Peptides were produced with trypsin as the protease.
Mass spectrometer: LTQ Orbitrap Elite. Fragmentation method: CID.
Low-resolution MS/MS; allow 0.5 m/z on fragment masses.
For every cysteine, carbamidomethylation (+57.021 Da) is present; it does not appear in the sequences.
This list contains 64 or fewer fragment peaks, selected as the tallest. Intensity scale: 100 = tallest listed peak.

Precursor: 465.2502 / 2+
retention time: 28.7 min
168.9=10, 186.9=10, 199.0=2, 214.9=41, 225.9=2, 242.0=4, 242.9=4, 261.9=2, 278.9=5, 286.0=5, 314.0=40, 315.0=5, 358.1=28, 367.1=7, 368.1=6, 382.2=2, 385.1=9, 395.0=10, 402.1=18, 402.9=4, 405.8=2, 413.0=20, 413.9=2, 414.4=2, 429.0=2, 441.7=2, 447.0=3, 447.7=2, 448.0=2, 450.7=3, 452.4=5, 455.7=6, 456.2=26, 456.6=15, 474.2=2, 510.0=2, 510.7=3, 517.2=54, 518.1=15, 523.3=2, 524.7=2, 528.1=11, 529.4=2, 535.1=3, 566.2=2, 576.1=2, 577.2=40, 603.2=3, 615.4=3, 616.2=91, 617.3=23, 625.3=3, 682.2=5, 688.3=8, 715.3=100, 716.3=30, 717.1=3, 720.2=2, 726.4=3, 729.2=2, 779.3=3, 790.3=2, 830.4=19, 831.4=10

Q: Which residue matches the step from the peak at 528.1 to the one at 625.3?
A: Subtraction gives 97.2, which matches the residue mass of proline (P) (97.1).

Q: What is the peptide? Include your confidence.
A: VDVVDPTGK
Match probability: 99%
Also possible: none

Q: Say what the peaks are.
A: 186.9 [a2 or y2-NH3]; 214.9 [b2]; 286.0 [a3]; 314.0 [b3]; 358.1 [y7²⁺]; 385.1 [y4-NH3 or a4]; 395.0 [b4-H2O]; 402.1 [y4]; 402.9 [y4 13C]; 413.0 [b4]; 413.9 [b4 13C]; 456.2 [p-H2O²⁺]; 517.2 [y5]; 518.1 [y5 13C]; 528.1 [b5]; 616.2 [y6]; 617.3 [y6 13C]; 625.3 [b6]; 715.3 [y7]; 716.3 [y7 13C]; 726.4 [b7]; 830.4 [y8]; 831.4 [y8 13C]

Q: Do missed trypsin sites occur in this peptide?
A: Zero.